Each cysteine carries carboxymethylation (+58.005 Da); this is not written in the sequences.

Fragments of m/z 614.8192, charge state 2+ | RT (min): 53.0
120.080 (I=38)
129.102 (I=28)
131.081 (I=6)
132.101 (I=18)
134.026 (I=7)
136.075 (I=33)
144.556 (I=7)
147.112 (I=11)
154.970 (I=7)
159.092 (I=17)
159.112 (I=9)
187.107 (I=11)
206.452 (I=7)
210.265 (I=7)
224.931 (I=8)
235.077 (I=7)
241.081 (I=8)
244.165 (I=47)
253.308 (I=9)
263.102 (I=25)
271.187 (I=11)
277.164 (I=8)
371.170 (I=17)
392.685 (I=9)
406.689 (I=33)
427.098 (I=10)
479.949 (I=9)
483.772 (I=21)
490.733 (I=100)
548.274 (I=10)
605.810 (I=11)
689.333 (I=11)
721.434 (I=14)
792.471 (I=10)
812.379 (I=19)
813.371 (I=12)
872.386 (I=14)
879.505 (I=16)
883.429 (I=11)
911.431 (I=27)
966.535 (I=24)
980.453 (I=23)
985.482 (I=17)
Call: [Formyl]-YASSANLHLPK, probability 75%; another sequence or form, probability 25%
Precursor neutral mass: 1227.624 Da
Assigned peaks: y1-H2O 129.102 | immonium Y 136.075 | y1 147.112 | y2 244.165 | b2 263.102 | y9^2 483.772 | p-H2O^2 605.810 | y6 721.434 | y7 792.471 | b8 872.386 | y8 879.505 | y9 966.535

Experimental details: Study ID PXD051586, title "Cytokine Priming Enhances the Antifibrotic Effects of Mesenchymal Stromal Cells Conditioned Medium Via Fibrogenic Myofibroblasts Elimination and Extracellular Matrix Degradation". Species sampled: Homo sapiens. Sample conditions: strain: adipose-derived mesenchymal stromal cells; material: conditioned medium; treatment: none (resting); extract: proteins retained on 3 kDa filter. Protease for the digest: trypsin. MS/MS acquired on Orbitrap Fusion.